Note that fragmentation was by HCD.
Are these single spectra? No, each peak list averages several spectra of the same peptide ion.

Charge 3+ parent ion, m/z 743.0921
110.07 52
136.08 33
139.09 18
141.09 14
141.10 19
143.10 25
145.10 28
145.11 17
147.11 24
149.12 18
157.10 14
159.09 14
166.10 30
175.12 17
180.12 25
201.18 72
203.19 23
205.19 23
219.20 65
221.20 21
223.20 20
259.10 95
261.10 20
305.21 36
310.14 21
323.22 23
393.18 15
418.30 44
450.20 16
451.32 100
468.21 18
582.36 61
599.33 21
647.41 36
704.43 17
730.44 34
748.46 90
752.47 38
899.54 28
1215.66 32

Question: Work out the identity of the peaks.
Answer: 451.32 -> y1 | 748.46 -> b5 | 582.36 -> y2 | 418.30 -> b1 | 752.47 -> y4 | 647.41 -> b4 | 305.21 -> intact tag | 730.44 -> b5-H2O | 1215.66 -> b10 | 899.54 -> y5 | 310.14 -> int(PPD) | 468.21 -> int(PPDTG)

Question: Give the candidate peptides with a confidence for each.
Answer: [iTRAQ8plex]-LTGATPPDTGIFGIMK[iTRAQ8plex] - 99%

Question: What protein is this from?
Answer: Sulfate transporter CysZ (cysZ, P0A6J3), residues 115 to 130.

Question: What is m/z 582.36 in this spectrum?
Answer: Peak m/z 582.36 -> y2: the last 2 residues (MK), charge 1+.

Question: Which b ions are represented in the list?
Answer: b1, b4, b5 and b10.

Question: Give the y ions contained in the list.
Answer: y1, y2, y4 and y5.